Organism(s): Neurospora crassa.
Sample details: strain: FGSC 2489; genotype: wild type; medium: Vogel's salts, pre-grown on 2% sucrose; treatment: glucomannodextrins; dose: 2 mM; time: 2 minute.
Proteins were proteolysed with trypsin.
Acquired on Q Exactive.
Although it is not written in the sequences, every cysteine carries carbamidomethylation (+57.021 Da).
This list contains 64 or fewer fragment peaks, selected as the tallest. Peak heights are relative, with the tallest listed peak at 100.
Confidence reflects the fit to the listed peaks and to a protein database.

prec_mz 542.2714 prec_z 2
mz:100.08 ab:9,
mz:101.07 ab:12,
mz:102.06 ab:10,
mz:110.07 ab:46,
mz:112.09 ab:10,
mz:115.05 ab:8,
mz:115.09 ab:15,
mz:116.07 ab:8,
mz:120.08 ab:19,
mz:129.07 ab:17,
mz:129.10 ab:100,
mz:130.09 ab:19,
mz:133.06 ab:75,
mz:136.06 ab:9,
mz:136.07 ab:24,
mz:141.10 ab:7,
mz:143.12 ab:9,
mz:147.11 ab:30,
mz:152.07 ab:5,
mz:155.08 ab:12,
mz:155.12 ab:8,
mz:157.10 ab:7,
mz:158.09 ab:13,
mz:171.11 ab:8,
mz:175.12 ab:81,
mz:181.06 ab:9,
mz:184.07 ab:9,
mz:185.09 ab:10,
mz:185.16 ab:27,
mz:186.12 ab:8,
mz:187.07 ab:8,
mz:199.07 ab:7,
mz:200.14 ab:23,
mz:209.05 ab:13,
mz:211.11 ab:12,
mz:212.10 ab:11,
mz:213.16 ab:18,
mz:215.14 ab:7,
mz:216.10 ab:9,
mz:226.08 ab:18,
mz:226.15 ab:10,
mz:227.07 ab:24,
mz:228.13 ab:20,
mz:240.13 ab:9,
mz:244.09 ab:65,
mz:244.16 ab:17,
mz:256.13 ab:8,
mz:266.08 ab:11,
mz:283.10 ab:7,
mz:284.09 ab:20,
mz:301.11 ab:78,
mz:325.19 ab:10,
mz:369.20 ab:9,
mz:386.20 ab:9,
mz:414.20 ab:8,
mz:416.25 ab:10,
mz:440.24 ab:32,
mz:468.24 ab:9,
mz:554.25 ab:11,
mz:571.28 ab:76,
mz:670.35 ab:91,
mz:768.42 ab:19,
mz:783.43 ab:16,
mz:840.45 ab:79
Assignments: 670.35 (y6), 175.12 (y1), 840.45 (y8), 301.11 (b3), 571.28 (y5), 244.09 (b2), 110.07 (imm(H)), 440.24 (y4), 185.16 (internal-LV-CO), 227.07 (b2-NH3), 284.09 (b3-NH3), 213.16 (internal-LV), 226.08 (b2-H2O), 129.07 (internal-AG), 783.43 (y7), 158.09 (y1-NH3), 101.07 (imm(Q)), 554.25 (y5-NH3), 112.09 (imm(R-NH3)), 369.20 (y3), 143.12 (internal-GL-CO), 386.20 (a4), 216.10 (a2), 414.20 (b4), 171.11 (internal-GL), 283.10 (b3-H2O)
ID: DQGLVMAGHR
Chance of being right: 0.99
Lower-ranked matches: none in contention
Molecular formula: C44H74N16O14S; Calculated monoisotopic mass: 1082.5291 Da; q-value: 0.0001; Protein's organism: Neurospora crassa; Observed mass: 1082.528 Da; Order not fixed by the main ion series: D1-Q2, G8-H9